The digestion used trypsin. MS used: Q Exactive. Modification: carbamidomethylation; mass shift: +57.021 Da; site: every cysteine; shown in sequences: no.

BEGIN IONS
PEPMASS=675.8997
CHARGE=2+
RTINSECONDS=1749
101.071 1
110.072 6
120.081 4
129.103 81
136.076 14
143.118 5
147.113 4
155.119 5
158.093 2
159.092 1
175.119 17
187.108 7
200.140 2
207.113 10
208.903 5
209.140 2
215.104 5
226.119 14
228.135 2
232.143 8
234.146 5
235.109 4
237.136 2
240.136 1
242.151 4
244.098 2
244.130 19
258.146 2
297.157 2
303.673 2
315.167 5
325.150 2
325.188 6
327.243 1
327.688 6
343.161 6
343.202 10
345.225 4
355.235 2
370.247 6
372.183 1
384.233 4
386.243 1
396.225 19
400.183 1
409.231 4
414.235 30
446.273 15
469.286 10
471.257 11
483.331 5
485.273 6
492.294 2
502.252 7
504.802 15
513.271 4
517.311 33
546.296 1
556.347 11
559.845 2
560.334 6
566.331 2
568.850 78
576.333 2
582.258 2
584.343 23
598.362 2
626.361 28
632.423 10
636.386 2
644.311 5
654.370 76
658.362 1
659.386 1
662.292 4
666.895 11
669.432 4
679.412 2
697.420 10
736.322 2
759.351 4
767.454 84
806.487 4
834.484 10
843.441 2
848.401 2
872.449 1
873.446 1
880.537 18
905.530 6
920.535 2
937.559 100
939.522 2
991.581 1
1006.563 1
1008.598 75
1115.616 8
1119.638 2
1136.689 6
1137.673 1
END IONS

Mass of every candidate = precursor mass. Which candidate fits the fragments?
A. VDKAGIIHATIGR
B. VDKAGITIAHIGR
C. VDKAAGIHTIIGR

Candidate A: VDKAGIIHATIGR. Matched b and y ions: 27 for A, 21 for B and 17 for C.

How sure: 99%
Explained peaks: 110.072 is imm. H, 158.093 is y1-NH3, 175.119 is y1, 187.108 is a2, 200.140 is internal KA, 215.104 is b2, 232.143 is y2, 242.151 is internal AGI, 244.130 is internal DK, 315.167 is internal DKA, 325.188 is b3-H2O, 327.688 is y6²⁺, 343.202 is b3, 345.225 is y3, 355.235 is internal AGII, 370.247 is internal KAGI, 384.233 is y7²⁺, 386.243 is a4, 396.225 is b4-H2O, 409.231 is b8-NH3²⁺, 414.235 is b4, 446.273 is y4, 469.286 is y9²⁺, 471.257 is b5, 504.802 is y10²⁺, 517.311 is y5, 556.347 is a6, 559.845 is y11-H2O²⁺, 560.334 is b11²⁺, 566.331 is b6-H2O, 568.850 is y11²⁺, 584.343 is b6, 626.361 is y12²⁺, 654.370 is y6, 666.895 is precursor-H2O²⁺, 669.432 is a7, 679.412 is b7-H2O, 697.420 is b7, 767.454 is y7, 806.487 is a8, 834.484 is b8, 880.537 is y8, 905.530 is b9, 920.535 is y9-NH3, 937.559 is y9, 991.581 is y10-NH3, 1006.563 is b10, 1008.598 is y10, 1136.689 is y11